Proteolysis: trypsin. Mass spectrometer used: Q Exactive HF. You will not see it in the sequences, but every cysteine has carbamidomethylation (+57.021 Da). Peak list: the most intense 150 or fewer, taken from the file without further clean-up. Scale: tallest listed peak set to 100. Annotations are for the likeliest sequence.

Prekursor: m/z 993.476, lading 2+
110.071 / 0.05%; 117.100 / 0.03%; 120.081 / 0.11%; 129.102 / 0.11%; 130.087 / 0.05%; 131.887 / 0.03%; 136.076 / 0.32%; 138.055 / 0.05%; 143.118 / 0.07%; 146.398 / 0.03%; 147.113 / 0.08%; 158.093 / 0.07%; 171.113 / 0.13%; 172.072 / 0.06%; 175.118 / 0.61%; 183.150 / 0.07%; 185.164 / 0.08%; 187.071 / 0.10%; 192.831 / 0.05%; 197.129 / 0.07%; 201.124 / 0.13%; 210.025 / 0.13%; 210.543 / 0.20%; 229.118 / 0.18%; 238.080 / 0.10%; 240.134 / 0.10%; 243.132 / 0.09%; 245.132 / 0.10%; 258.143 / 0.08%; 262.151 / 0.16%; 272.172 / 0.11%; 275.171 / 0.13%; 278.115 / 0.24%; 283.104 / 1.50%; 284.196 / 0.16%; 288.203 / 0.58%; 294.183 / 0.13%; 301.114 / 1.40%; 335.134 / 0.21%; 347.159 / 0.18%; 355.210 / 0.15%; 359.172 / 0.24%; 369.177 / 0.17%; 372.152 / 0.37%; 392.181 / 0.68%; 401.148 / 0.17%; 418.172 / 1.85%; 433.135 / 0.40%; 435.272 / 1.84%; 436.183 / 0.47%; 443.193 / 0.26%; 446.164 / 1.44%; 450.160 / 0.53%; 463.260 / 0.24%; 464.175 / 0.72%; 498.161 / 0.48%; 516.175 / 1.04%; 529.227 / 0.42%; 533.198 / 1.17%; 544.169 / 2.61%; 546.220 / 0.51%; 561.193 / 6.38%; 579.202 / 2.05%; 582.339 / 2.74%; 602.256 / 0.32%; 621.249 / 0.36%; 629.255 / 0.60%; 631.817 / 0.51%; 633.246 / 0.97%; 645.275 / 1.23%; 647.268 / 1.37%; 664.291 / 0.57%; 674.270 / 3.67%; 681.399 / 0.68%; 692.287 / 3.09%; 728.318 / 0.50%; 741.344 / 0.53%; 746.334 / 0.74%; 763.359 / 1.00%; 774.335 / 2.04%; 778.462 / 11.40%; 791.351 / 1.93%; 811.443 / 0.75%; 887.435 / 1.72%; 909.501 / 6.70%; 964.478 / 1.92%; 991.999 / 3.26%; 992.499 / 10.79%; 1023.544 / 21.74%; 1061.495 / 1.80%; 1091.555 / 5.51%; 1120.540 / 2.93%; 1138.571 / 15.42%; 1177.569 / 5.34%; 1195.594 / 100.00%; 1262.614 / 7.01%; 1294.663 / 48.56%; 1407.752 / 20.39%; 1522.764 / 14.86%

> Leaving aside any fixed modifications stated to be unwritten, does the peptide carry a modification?
Yes, as follows: deamidation on N9.

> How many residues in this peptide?
It has 17 residues.

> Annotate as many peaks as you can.
Imm-F 120.081
Imm-Y 136.076
y1-NH3 158.093
internal GN 172.072
y1 175.118
b2 187.071
internal PV 197.129
internal DL-CO 201.124
internal DL 229.118
internal NY 278.115
b3-H2O 283.104
y2 288.203
b3 301.114
internal GNY 335.134
internal YDL 392.181
y3 435.272
a4 436.183
b4-H2O 446.164
internal GNYD 450.160
b4 464.175
b5-H2O 561.193
b5 579.202
y4 582.339
a6 664.291
b6-H2O 674.270
b6 692.287
a7 763.359
b7-NH3 774.335
y6 778.462
b7 791.351
y7 909.501
y8 1023.544
y9 1138.571
y10 1195.594
y11 1294.663
y12 1407.752
y13 1522.764

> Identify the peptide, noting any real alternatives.
EGNYDLVGN(deam)NMPVFFIR - firm

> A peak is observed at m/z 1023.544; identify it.
That's y8 at m/z 1023.544, in other words the last 8 residues (NMPVFFIR), charge 1+.

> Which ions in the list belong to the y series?
y1, y2, y3, y4, y6, y7, y8, y9, y10, y11, y12 and y13.

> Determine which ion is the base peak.
m/z 1195.594: y10, the last 10 residues (GNNMPVFFIR), charge 1+.

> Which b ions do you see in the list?
b2, b3, b4, b5, b6 and b7.